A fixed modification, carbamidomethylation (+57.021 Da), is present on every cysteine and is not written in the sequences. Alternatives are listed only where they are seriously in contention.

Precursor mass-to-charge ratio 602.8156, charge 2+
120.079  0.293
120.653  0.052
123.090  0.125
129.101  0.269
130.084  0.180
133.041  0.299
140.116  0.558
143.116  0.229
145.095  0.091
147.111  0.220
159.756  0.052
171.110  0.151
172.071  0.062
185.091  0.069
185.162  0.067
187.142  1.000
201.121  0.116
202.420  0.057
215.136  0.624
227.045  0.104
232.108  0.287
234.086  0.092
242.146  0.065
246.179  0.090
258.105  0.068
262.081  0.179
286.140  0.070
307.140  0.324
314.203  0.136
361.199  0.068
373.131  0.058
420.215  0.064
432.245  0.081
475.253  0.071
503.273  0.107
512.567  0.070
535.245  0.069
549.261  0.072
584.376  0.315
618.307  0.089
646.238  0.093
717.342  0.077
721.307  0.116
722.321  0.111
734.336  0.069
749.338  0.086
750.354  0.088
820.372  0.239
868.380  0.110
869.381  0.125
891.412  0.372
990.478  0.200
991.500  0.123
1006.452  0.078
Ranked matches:
1. TLVAAMDAADVK - 99%
Formula: C51H89N13O18S
Theoretical neutral mass: 1203.6169 Da
Precursor mass error: -0.2 ppm
Backbone bonds with an ion: 9 of 11
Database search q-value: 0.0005
Labelled peaks:
120.079  0.293 n/a
120.653  0.052 n/a
123.090  0.125 n/a
129.101  0.269 y1-H2O
130.084  0.180 y1-NH3
133.041  0.299 n/a
140.116  0.558 n/a
143.116  0.229 n/a
145.095  0.091 n/a
147.111  0.220 y1
159.756  0.052 n/a
171.110  0.151 n/a
172.071  0.062 n/a
185.091  0.069 n/a
185.162  0.067 n/a
187.142  1.000 a2
201.121  0.116 n/a
202.420  0.057 n/a
215.136  0.624 b2
227.045  0.104 n/a
232.108  0.287 n/a
234.086  0.092 n/a
242.146  0.065 VAA internal
246.179  0.090 y2
258.105  0.068 DAA internal
262.081  0.179 n/a
286.140  0.070 n/a
307.140  0.324 n/a
314.203  0.136 b3
361.199  0.068 y3
373.131  0.058 DAAD internal
420.215  0.064 n/a
432.245  0.081 n/a
475.253  0.071 n/a
503.273  0.107 y5
512.567  0.070 n/a
535.245  0.069 n/a
549.261  0.072 n/a
584.376  0.315 n/a
618.307  0.089 y6
646.238  0.093 n/a
717.342  0.077 n/a
721.307  0.116 n/a
722.321  0.111 n/a
734.336  0.069 n/a
749.338  0.086 y7
750.354  0.088 n/a
820.372  0.239 y8
868.380  0.110 n/a
869.381  0.125 n/a
891.412  0.372 y9
990.478  0.200 y10
991.500  0.123 n/a
1006.452  0.078 n/a

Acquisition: Sample conditions: organism: Nicotiana benthamiana. Digestion enzyme: trypsin. The fragmentation method was HCD, and the measurements were made on Orbitrap Exploris 480.